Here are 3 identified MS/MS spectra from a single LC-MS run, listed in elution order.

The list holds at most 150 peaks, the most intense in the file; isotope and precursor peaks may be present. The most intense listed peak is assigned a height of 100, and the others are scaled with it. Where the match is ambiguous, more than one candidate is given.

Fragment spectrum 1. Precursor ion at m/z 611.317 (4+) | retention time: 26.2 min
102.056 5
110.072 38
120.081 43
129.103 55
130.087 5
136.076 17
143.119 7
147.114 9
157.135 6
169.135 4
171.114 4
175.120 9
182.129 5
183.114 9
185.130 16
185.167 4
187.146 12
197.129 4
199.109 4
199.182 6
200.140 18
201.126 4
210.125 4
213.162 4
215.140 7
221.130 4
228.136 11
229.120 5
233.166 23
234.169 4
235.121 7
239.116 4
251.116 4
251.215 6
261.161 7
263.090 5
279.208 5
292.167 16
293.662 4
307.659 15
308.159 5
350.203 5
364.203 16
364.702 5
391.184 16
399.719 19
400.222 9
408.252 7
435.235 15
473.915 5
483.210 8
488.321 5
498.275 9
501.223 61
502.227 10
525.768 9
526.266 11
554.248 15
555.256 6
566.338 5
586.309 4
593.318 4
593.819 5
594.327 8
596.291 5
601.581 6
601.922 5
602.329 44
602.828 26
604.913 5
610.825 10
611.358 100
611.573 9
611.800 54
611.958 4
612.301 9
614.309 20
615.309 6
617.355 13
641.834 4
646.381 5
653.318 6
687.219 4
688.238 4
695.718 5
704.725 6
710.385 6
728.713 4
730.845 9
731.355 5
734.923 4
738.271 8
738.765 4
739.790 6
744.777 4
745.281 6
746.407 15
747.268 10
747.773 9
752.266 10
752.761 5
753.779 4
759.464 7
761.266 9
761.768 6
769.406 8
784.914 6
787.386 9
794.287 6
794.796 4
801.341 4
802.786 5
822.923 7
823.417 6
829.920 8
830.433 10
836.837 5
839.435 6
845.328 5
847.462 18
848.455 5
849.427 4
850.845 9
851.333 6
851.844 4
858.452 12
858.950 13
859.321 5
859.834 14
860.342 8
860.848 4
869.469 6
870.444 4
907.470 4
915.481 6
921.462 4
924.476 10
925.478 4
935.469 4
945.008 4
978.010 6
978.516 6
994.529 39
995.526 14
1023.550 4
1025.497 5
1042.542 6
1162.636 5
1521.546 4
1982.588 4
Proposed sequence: HPEHILAALNGEHVGTIVYKDE
Confidence in the match: 99%
Next best: none close
Order not shown by the fragments: H1-P2, E3-H4, L9-E12, G15-I17, D21-E22
Annotated peaks: immonium E = 102.056 | immonium H = 110.072 | immonium Y = 136.076 | b2 = 235.121 | b4^2+ = 251.116 | y2 = 263.090 | b5^2+ = 307.659 | b5^2+ isotope = 308.159 | b6^2+ = 364.203 | b6^2+ isotope = 364.702 | y3 = 391.184 | b7^2+ = 399.719 | b7^2+ isotope = 400.222 | b8^2+ = 435.235 | b13^3+ = 473.915 | b4-H2O = 483.210 | b4 = 501.223 | b4 isotope = 502.227 | y4 = 554.248 | y4 isotope = 555.256 | a5 = 586.309 | b5-H2O = 596.291 | b5 = 614.309 | b5 isotope = 615.309 | b12^2+ = 641.834 | y5 = 653.318 | y15^2+ = 822.923 | y15^2+ isotope = 823.417 | b16-H2O^2+ = 829.920 | b16-NH3^2+ = 830.433 | y7-H2O = 849.427 | y16^2+ = 858.452 | y16^2+ isotope = 858.950 | b8 = 869.469 | y8 = 924.476 | y8 isotope = 925.478 | b18^2+ = 945.008 | y9 = 1023.550

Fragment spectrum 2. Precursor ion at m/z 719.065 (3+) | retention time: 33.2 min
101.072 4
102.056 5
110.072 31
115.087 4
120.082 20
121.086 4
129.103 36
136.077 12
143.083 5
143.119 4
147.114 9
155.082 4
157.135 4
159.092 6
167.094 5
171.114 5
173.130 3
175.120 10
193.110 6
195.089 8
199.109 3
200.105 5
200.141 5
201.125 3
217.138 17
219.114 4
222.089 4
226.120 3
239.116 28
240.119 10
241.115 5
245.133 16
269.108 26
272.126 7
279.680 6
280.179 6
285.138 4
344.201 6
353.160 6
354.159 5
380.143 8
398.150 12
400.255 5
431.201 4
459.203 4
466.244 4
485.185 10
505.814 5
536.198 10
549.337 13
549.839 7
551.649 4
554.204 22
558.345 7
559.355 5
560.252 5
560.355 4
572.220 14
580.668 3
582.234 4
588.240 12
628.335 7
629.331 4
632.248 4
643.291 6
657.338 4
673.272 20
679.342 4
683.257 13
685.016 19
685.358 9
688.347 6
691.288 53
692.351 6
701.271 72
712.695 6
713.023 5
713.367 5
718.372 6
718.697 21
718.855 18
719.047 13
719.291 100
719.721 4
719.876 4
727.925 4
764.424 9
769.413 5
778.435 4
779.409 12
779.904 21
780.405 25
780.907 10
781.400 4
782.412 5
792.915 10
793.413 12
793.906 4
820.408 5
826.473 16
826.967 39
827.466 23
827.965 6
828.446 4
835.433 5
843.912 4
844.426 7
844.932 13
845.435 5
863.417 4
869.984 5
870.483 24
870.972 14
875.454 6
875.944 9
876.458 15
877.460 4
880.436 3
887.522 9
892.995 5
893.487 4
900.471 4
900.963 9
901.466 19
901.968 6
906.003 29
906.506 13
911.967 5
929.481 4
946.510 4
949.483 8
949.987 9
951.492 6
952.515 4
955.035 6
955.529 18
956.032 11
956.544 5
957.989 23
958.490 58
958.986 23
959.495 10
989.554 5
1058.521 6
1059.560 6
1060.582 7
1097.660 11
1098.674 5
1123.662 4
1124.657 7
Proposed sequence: AAEVKEPGFEPLDAVKDVIK
Confidence in the match: 90%
Next best: none close
Order not shown by the fragments: K5-E6, P7-G8, P11-L12, A14-I19
Annotated peaks: immonium E = 102.056 | a2 = 115.087 | immonium F = 120.082 | immonium F isotope = 121.086 | y1-H2O = 129.103 | b2 = 143.083 | y1 = 147.114 | b3 = 272.126 | y10^2+ = 549.337 | y10^2+ isotope = 549.839 | b6 = 628.335 | b13^2+ = 692.351 | y14^2+ = 764.424 | b8 = 782.412 | y8-NH3 = 870.483 | y8 = 887.522 | y16^2+ = 892.995 | b9 = 929.481 | b10 = 1058.521 | y10 = 1097.660

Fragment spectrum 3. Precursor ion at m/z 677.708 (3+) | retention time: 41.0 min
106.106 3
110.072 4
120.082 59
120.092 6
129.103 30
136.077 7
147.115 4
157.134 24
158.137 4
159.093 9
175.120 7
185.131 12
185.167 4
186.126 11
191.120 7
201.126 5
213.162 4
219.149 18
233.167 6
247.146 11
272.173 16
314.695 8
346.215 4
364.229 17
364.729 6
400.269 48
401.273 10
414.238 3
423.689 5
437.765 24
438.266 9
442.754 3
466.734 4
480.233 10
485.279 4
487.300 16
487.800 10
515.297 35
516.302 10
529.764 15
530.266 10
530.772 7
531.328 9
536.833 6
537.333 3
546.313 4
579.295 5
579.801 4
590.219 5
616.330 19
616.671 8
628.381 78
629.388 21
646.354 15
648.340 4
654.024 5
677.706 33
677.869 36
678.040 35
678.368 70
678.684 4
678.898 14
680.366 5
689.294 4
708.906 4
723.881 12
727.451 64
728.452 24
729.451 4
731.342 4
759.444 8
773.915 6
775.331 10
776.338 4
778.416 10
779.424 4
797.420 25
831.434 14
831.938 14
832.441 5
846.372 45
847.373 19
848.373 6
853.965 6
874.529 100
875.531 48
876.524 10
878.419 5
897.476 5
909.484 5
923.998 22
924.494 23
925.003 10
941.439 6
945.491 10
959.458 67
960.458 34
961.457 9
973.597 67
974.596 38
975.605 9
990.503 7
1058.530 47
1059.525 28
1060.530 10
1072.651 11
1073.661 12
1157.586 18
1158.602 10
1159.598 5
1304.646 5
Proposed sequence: ALGKDMDDLVVFVLDKPR
Confidence in the match: 99%
Next best: none close
Order not shown by the fragments: G3-K4, M6-D7
Annotated peaks: immonium F = 120.082 | a2 = 157.134 | a2 isotope = 158.137 | y1 = 175.120 | b2 = 185.131 | internal LV-CO = 185.167 | internal GK = 186.126 | internal LV = 213.162 | internal VF-CO = 219.149 | internal VF = 247.146 | y2 = 272.173 | y5^2+ = 314.695 | internal VVF = 346.215 | y6^2+ = 364.229 | y6^2+ isotope = 364.729 | y3 = 400.269 | y3 isotope = 401.273 | internal LGKD = 414.238 | b8^2+ = 423.689 | y7^2+ = 437.765 | y7^2+ isotope = 438.266 | b9^2+ = 480.233 | b5 = 485.279 | y8^2+ = 487.300 | y8^2+ isotope = 487.800 | y4 = 515.297 | y4 isotope = 516.302 | b10^2+ = 529.764 | b10^2+ isotope = 530.266 | b10^2+ 2nd isotope = 530.772 | y9^2+ = 536.833 | y9^2+ isotope = 537.333 | b11^2+ = 579.295 | b11^2+ isotope = 579.801 | y16^3+ = 616.330 | y5 = 628.381 | y5 isotope = 629.388 | y17^3+ = 654.024 | p^3+ = 677.706 | p^3+ isotope = 678.040 | y6 = 727.451 | y6 isotope = 728.452 | y6 2nd isotope = 729.451 | b7 = 731.342 | y13^2+ = 773.915 | y14^2+ = 831.434 | y14^2+ isotope = 831.938 | y14^2+ 2nd isotope = 832.441 | b8 = 846.372 | b8 isotope = 847.373 | b8 2nd isotope = 848.373 | y7 = 874.529 | y7 isotope = 875.531 | y16^2+ = 923.998 | y16^2+ isotope = 924.494 | y16^2+ 2nd isotope = 925.003 | b9-H2O = 941.439 | b9 = 959.458 | b9 isotope = 960.458 | b9 2nd isotope = 961.457 | y8 = 973.597 | y8 isotope = 974.596 | y8 2nd isotope = 975.605 | b10 = 1058.530 | b10 isotope = 1059.525 | b10 2nd isotope = 1060.530 | y9 = 1072.651 | y9 isotope = 1073.661 | b11 = 1157.586 | b12 = 1304.646

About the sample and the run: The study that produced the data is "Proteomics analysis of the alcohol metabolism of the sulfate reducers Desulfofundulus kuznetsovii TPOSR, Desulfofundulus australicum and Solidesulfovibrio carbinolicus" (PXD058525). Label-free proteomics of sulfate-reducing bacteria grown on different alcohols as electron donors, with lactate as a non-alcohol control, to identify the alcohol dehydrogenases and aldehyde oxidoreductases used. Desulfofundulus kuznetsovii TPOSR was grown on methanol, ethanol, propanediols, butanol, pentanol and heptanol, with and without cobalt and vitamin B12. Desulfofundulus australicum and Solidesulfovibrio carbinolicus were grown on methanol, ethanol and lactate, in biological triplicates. Mid-exponential cells pelleted, sonicated, reduced (DTT), urea-denatured, acrylamide-alkylated, protein aggregation capture on magnetic beads, on-bead trypsin digestion, C8 cleanup; label-free nLC-MS/MS on Orbitrap Exploris 480. Sample conditions: material: cells; genotype: wild type; treatment: electron donor: methanol; dose: 20 mM; medium: sulfate basal medium with cobalt and vitamin B12; time: mid-exponential phase. Proteins were subjected to digestion with trypsin. Setup: Orbitrap Exploris 480, HCD.